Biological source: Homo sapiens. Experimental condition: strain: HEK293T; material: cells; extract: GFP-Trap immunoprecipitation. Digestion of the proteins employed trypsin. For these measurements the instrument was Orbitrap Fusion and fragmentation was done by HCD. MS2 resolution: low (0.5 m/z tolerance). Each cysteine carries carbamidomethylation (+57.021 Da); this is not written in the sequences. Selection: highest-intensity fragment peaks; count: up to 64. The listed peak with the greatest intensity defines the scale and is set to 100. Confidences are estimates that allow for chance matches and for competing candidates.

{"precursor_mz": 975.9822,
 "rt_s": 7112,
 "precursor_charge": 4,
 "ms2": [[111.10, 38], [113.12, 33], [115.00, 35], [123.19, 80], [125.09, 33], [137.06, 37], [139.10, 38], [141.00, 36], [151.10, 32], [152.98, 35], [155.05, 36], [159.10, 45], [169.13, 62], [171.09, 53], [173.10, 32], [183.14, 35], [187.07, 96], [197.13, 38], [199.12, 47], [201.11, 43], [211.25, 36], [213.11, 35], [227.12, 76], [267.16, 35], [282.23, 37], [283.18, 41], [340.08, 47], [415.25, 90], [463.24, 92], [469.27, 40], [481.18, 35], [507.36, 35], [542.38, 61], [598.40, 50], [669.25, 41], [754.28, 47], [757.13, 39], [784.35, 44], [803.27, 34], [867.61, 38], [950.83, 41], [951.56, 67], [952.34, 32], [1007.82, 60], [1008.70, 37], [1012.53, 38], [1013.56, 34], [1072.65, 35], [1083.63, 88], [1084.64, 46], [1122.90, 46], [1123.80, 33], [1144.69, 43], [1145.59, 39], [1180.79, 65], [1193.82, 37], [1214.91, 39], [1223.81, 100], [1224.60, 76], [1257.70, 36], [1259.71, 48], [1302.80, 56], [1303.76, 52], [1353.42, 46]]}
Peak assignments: 463.24 [y4] | 1144.69 [y10] | 1257.70 [y11 +L] | 1007.82 [y18++] | 1122.90 [y20++ +TE] | 1223.81 [y22++ +SD] | 1302.80 [y24++ +SA] | 1353.42 [y25++ +T] | 187.07 [b2 +VS] | 415.25 [b4 +LD] | 1012.53 [b9] | 169.13 [b2-H2O] | 159.10 [a2] | 1145.59 [y10 13C]
Leading candidate: VSLDPELEEALTSASDTELCDLAAILGM[Oxidation]HNLITNTK
Confidence in the match: confident, 99%
PTMs: oxidation on M28
Formula: C165H274N42O62S2
Monoisotopic mass: 3899.9020 Da
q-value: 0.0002
Protein match: Tropomodulin-3 (TMOD3, Q9NYL9)
Position in protein: 113-148
Measured neutral mass: 3899.900 Da
Order not shown by the fragments: V1-S2, L3-D4, P5-E9, A10-L11, S13-A14, S15-D16, T17-E18, L19-I25, G27-I32, T33-K36